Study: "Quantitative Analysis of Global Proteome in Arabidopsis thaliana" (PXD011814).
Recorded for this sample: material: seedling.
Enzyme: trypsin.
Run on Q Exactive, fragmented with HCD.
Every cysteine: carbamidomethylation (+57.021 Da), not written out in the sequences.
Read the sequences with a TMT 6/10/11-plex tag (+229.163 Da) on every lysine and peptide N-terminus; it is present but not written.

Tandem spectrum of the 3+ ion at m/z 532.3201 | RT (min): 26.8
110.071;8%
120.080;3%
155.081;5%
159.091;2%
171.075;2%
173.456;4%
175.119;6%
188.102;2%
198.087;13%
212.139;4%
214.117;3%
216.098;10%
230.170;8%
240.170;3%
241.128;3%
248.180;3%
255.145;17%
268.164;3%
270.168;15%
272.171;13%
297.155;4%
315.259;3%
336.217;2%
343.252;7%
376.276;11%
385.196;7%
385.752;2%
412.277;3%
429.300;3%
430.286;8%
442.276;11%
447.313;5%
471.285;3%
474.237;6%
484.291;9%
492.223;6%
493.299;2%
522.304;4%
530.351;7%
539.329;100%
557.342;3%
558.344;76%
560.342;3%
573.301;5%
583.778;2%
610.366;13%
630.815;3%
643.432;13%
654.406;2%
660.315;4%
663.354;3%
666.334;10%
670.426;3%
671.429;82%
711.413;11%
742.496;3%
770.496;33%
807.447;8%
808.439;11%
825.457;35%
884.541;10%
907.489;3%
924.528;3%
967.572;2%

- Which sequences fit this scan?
  ISQLVNTAPGIPR
ID confidence: high, 99%
Could also be: n/a

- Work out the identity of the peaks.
  155.08 = internal-PG, 175.12 = y1, 188.10 = internal-SQ-CO, 198.09 = internal-SQ-H2O, 214.12 = internal-VN, 216.10 = internal-SQ, 230.17 = whole tag, 255.15 = y2-NH3, 268.16 = internal-PGI, 270.17 = y5 2+, 272.17 = y2, 315.26 = a1, 343.25 = b1, 412.28 = b2-H2O, 430.29 = b2, 442.28 = y4, 522.30 = y5-NH3, 530.35 = a3, 539.33 = y5, 558.34 = b3, 610.37 = y6, 643.43 = a4, 654.41 = b4-NH3, 671.43 = b4, 711.41 = y7, 742.50 = a5, 770.50 = b5, 807.45 = y8-H2O, 825.46 = y8, 884.54 = b6, 924.53 = y9, 967.57 = b7-H2O

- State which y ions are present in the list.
  y1, y2, y4, y5, y6, y7, y8 and y9.